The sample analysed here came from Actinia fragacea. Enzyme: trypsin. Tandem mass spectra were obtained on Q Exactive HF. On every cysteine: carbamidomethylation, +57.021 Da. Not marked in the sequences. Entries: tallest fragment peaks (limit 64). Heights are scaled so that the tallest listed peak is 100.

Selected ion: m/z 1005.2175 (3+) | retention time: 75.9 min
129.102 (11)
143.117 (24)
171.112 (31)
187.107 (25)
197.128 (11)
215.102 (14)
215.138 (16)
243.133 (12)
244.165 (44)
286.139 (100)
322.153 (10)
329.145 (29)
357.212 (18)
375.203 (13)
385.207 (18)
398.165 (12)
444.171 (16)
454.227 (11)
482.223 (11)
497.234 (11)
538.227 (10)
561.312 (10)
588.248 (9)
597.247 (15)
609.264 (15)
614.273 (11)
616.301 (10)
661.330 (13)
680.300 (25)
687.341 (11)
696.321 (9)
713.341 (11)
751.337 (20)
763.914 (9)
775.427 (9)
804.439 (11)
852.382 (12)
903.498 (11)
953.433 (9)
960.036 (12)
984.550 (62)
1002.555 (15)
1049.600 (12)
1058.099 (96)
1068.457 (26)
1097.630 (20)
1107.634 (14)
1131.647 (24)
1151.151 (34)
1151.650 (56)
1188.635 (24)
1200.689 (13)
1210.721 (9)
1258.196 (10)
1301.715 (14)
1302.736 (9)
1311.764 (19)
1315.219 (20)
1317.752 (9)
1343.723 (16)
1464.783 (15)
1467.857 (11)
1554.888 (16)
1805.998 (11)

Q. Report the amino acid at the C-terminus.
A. Lysine, symbol K.

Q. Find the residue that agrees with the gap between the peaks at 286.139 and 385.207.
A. The distance between the peaks is 99.068, which fits the residue mass of valine (V), 99.068.

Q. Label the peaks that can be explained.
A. 286.139 (b3), 1058.099 (y21++), 984.550 (y9), 1151.650 (y23++ 13C), 244.165 (y2), 1151.151 (y23++), 171.112 (b2), 329.145 (int. DVN), 187.107 (int. VS), 143.117 (a2), 1097.630 (y10), 1315.219 (y26++), 1311.764 (y12), 357.212 (a4), 385.207 (b4), 1554.888 (y15), 444.171 (int. DVND), 215.138 (int. TI), 597.247 (b6-NH3), 1107.634 (y22++), 215.102 (int. DV), 1200.689 (y24++), 960.036 (y19++), 1049.600 (y21-NH3++), 129.102 (y1-H2O), 903.498 (y18++), 197.128 (int. VP), 614.273 (b6), 482.223 (b5-NH3), 1805.998 (y18), 1467.857 (y14), 713.341 (b7), 1258.196 (y25++), 561.312 (int. PVIGGH), 696.321 (b7-NH3), 1210.721 (y11)

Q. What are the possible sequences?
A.
1. GLDVNDVSVPVIGGHSGVTILPLLSQTTPK: good, 90%

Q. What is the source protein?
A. Malate dehydrogenase (LOC116287870, A0A6P8H4G2, Actinia tenebrosa), residues 191 to 220.